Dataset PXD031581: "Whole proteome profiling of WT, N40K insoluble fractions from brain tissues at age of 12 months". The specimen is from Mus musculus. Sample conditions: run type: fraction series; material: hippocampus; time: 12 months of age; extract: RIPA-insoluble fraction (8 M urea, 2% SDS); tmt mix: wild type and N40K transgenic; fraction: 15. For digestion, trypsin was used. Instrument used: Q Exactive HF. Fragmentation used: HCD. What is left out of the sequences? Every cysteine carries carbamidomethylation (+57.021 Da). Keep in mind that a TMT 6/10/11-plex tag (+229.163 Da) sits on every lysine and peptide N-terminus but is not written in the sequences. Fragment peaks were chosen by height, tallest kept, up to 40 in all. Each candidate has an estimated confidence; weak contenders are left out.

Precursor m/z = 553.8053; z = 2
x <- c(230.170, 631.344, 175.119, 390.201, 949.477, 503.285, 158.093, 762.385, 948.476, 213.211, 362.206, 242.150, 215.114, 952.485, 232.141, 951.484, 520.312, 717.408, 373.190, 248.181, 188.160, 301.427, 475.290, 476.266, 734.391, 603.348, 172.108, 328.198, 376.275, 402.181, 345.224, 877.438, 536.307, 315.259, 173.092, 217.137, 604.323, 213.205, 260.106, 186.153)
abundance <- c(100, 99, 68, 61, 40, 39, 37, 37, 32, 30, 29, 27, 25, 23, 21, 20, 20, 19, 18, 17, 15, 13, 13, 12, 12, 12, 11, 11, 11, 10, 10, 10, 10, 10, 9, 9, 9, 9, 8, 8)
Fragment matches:
- y1, 175.12
- y2, 232.14
- y3, 345.22
- y4, 476.27
- y5, 604.32
- y6, 717.41
- b1, 390.20
- b2, 503.29
- b3, 631.34
- b4, 762.39
- y1-NH3, 158.09
- y2-NH3, 215.11
- y3-NH3, 328.20
- a1, 362.21
- a2, 475.29
- a3, 603.35
- a4, 734.39
- internal-LQ, 242.15
- internal-QM, 260.11
- internal-LQM, 373.19
- intact tag, 230.17
Sequence: CLQMIGR - firm
Mods: only the fixed ones | Monoisotopic mass: 1105.5939 Da | Intensity explained: 68% | Cleavages seen: 6 of 6 | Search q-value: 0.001 | Protein match: F-box only protein 41 (Fbxo41, Q6NS60) | Protein positions: 732-738 | Measured neutral mass: 1105.596 Da | Residues whose order the peaks leave open: none